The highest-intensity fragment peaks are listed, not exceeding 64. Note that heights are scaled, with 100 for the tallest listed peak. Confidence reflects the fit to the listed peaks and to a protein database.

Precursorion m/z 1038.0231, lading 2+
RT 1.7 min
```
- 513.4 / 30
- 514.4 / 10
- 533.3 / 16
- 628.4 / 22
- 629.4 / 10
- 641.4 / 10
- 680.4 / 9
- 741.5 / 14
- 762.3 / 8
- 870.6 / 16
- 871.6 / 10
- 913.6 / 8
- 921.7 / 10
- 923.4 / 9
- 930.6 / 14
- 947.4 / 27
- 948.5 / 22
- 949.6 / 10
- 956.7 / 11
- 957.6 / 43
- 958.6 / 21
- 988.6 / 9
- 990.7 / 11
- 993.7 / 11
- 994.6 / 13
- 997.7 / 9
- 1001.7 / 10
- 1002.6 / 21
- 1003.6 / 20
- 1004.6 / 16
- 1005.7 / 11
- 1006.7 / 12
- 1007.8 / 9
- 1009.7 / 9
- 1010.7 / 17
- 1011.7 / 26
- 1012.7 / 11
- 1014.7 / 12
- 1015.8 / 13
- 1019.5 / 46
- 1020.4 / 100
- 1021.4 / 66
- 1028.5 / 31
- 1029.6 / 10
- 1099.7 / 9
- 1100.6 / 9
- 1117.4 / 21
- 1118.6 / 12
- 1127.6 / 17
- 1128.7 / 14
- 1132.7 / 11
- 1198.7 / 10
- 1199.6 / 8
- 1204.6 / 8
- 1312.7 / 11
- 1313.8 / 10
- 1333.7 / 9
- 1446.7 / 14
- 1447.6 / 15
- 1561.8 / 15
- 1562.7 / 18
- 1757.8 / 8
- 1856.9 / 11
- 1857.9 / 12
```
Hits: {"DVSLEAFNAVASELDPVVAK as its M+1 isotope": "fairly confident"}
Modifications: none
Chemical formula: C92H148N22O32
Calculated monoisotopic mass: 2073.0630 Da
Matched intensity: 38%
Bond coverage: 10 of 19
Interpreted peaks: y5 = 513.4; y5 iso1 = 514.4; y6 = 628.4; y6 iso1 = 629.4; y7 = 741.5; b7 = 762.3; y8 = 870.6; y8 iso1 = 871.6; y18^2+ or b9-NH3 = 930.6; b9 = 947.4; y9 = 957.6; y9 iso1 = 958.6; y11 = 1127.6; y11 iso1 = 1128.7; y12 = 1198.7; y12 iso1 = 1199.6; b12 = 1204.6; y13 = 1312.7; y13 iso1 = 1313.8; b13 = 1333.7; b14 = 1446.7; b14 iso1 = 1447.6; b15 = 1561.8; b15 iso1 = 1562.7; b17 = 1757.8; b18 = 1856.9; b18 iso1 = 1857.9

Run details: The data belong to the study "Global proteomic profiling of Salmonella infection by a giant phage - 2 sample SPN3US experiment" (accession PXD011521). Proteins were digested with trypsin. Tandem mass spectra were obtained on LTQ Orbitrap Velos. Fragment tolerance: 0.5 m/z.